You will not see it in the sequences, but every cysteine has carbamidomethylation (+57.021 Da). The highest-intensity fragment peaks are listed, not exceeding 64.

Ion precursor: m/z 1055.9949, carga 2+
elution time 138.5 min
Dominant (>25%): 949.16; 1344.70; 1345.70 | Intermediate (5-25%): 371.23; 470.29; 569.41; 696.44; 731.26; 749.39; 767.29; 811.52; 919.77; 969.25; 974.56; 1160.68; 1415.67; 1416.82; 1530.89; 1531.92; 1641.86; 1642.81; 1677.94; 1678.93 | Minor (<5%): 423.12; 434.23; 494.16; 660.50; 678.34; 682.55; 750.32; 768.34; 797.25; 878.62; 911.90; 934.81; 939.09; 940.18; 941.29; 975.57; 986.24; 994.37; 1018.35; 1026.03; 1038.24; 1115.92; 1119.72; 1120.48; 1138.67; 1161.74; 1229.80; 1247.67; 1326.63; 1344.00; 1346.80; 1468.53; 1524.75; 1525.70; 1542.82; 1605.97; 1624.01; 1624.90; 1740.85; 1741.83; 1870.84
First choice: SSVCFDAPSWYELVVEGR[Label:13C(6)15N(4)] (99%)
Modifications: a heavy SILAC label on R18
Elemental formula: C88[13C]6H137N19[15N]4O30S
Monoisotopic mass: 2109.9705 Da
Matched intensity: 73%
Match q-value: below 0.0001
Protein: Octanoyltransferase LipM (lipM, A0A0H3K8B7)
Residues: 146-163
Fragment annotation: 371.23 = y3, 434.23 = b4, 470.29 = y4, 569.41 = y5, 678.34 = b6-H2O, 682.55 = y6, 696.44 = b6, 749.39 = b7-H2O, 750.32 = b7-H2O isotope, 767.29 = b7, 768.34 = b7 isotope, 811.52 = y7, 919.77 = y15++, 969.25 = y16++, 974.56 = y8, 975.57 = y8 isotope, 1119.72 = b10-H2O, 1160.68 = y9, 1161.74 = y9 isotope, 1229.80 = y10-H2O, 1247.67 = y10, 1326.63 = y11-H2O, 1344.70 = y11, 1345.70 = y11 isotope, 1415.67 = y12, 1416.82 = y12 isotope, 1524.75 = b13-H2O, 1530.89 = y13, 1531.92 = y13 isotope, 1542.82 = b13, 1641.86 = b14, 1642.81 = b14 isotope, 1677.94 = y14, 1678.93 = y14 isotope, 1740.85 = b15, 1741.83 = b15 isotope

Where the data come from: The sample derives from Staphylococcus aureus subsp. aureus str. Newman. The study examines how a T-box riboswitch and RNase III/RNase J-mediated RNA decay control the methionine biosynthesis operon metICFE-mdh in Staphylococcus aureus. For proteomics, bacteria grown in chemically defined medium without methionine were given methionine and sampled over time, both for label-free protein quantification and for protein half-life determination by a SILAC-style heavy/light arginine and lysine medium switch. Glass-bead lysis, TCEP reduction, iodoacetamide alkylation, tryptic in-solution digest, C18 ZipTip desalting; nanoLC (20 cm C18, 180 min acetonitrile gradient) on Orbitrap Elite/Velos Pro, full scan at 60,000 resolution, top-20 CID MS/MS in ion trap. Digestion enzyme: trypsin. Fragmentation was done with CID. Expect fragment mass errors of up to 0.5 m/z.